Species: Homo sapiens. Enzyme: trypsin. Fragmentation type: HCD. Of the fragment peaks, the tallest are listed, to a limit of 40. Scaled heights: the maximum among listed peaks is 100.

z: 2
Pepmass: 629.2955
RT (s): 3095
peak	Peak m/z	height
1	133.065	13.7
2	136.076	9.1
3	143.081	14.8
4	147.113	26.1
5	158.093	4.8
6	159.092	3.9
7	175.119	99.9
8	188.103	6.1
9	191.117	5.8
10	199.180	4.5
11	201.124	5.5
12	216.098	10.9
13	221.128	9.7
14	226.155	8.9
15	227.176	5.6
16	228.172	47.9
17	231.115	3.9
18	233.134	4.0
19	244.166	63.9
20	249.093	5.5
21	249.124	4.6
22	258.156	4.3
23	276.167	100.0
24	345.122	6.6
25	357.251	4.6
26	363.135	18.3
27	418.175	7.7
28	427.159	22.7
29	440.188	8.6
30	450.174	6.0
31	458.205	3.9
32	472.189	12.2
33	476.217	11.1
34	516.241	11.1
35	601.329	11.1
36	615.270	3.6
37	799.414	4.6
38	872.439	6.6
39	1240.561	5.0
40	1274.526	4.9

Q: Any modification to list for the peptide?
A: Yes, it is modified: oxidation on M3 and trioxidation on C8.

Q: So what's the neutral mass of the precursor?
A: 1256.576 Da, the result of (m/z minus 1.00728) times 2.

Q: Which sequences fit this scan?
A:
1. NTM(ox)ILEIC(triox)TR: 90%

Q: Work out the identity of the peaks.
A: 276.167 is y2, 175.119 is y1, 427.159 is y3, 363.135 is b3, 476.217 is b4, 216.098 is b2, 345.122 is b3-H2O, 188.103 is a2, 227.176 is internal IL, 158.093 is y1-NH3, 199.180 is internal IL-CO, 258.156 is y2-H2O, 458.205 is b4-H2O

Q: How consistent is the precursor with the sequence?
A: The calculated m/z equals 629.2943; accordingly, the error equals +1.9 ppm.

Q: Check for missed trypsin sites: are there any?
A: No missed sites.

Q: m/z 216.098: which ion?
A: The ion b2 accounts for m/z 216.098: the first 2 residues (NT), charge 1+.